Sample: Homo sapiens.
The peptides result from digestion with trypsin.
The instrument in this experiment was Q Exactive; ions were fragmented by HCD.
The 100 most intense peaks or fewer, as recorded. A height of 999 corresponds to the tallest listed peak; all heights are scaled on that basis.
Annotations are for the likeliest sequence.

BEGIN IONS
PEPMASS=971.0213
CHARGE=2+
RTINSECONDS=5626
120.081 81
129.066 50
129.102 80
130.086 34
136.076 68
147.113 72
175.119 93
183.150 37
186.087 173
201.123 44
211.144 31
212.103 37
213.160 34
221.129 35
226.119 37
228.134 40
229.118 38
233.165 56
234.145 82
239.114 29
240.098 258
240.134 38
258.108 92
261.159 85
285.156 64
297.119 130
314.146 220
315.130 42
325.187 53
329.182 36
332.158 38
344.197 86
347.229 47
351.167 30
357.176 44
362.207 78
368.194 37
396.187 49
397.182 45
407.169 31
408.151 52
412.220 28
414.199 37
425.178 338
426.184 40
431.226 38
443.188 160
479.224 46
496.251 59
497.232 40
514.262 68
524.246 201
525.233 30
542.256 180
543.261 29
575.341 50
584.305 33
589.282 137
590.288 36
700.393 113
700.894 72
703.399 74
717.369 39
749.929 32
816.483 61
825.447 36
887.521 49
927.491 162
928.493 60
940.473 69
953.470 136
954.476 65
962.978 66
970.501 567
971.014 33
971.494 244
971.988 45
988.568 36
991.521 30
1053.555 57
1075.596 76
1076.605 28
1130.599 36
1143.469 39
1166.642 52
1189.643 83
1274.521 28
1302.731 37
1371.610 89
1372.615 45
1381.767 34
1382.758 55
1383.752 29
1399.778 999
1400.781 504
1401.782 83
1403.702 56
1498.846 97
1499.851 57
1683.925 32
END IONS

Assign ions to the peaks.
147.11 y1 +K, 234.15 y2 +S, 347.23 y3 +I, 575.34 y5 +DI, 703.40 y6 +Q, 816.48 y7 +L, 887.52 y8 +A, 988.57 y9 +T, 1075.60 y10 +S, 1189.64 y11 +N, 1302.73 y12 +L, 1399.78 y13 +P, 700.39 y13(2+), 1498.85 y14 +V, 749.93 y14(2+), 1683.93 y16 +GQ, 258.11 b2 +EQ, 315.13 b3 +G, 443.19 b4 +Q, 542.26 b5 +V, 953.47 b9, 129.10 y1-H2O, 130.09 y1-NH3, 1381.77 y13-H2O, 1382.76 y13-NH3, 240.10 b2-H2O, 297.12 b3-H2O, 425.18 b4-H2O, 524.25 b5-H2O, 525.23 b5-NH3, 514.26 a5, 971.01 prec(2+), 183.15 int PL-CO, 186.09 int QG, 201.12 int IS, 211.14 int PL, 228.13 int QV, 229.12 int DI, 285.16 int GQV, 314.15 int QGQ, 325.19 int QVP, 357.18 int LQD, 412.22 int PLNS, 584.31 int PLNSTA, 426.18 b4-H2O+i, 543.26 b5+i, 700.89 y13(2+)+i, 954.48 b9+i, 1076.61 y10+i, 1383.75 y13-NH3+i, 1400.78 y13+i, 1401.78 y13+2i, 1499.85 y14+i

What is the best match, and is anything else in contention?
EQGQVPLNSTALQDIISK
How sure: very high
Competing matches: none close

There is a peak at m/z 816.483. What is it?
The peak at m/z 816.483 belongs to y7, i.e. the last 7 residues (LQDIISK), charge 1+.

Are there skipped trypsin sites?
There are none.

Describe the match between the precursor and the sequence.
From the calculated m/z, 971.0180, an error of +3.4 ppm follows.

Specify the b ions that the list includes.
b2, b3, b4, b5 and b9.